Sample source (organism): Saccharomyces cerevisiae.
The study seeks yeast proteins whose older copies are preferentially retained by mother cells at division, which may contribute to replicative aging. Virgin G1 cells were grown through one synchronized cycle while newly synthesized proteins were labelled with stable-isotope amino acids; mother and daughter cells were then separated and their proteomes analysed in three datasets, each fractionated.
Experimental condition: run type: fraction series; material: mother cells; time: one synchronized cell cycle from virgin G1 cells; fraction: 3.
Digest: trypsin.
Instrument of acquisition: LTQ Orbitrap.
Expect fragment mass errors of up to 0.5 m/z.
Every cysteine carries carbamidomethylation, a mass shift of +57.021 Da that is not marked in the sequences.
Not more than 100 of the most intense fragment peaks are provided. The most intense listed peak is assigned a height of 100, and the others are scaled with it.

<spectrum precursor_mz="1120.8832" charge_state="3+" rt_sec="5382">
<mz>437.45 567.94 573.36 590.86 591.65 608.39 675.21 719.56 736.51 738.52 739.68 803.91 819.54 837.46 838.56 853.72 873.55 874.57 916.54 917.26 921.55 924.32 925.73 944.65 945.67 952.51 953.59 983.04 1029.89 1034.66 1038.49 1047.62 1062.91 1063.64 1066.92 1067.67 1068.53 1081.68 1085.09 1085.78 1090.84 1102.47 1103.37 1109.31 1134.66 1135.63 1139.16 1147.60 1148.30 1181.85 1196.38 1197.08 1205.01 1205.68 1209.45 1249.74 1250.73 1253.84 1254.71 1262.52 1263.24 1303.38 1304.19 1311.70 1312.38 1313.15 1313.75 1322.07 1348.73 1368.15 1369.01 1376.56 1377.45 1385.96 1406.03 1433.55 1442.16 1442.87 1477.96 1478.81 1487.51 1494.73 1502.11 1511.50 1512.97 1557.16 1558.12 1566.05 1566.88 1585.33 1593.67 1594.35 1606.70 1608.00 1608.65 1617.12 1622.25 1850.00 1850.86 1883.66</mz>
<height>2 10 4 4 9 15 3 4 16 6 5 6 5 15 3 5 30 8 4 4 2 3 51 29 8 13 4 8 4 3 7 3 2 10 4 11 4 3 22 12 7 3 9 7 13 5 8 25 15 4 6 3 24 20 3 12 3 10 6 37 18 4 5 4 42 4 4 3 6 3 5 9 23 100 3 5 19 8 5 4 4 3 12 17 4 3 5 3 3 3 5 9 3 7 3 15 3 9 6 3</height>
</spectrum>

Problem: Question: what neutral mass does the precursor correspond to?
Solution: 3359.628 Da, calculated as (m/z − 1.00728) × 3.

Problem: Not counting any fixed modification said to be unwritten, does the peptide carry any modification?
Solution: Modified: yes (a heavy SILAC label on K1 and a heavy SILAC label on R30).

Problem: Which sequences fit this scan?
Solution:
#1 K(+6)TELIFVDDNSQDGSVEEVDALAHQGYNVR(+6): almost certain

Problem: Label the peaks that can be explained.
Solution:
1385.96: y25++
925.73: y17++
1312.38: y24++
1262.52: y23++
1147.60: y21++
1205.01: y22++
1442.16: y26++
1511.50: b13+
837.46: b7+
1134.66: y10+
952.51: b8+
1249.74: y11+
1067.67: b9+
1253.84: y23-H2O++
567.94: y10++
1063.64: y9+
1850.00: y17+
1376.56: y25-H2O++
591.65: b10++ or b5+
983.04: y18++
1850.86: y17+ isotope
738.52: b6+
1348.73: y12+
853.72: y15++
1135.63: y10+ isotope
953.59: b8+ isotope
1068.53: b9+ isotope
573.36: b5-H2O+
1606.70: y14+
1494.73: b13-NH3+
838.56: b7+ isotope

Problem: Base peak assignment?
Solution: m/z 1385.96 is due to y25++, that is, the last 25 residues (FVDDNSQDGSVEEVDALAHQGYNVR), charge 2+.

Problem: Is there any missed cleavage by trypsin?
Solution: The peptide contains none.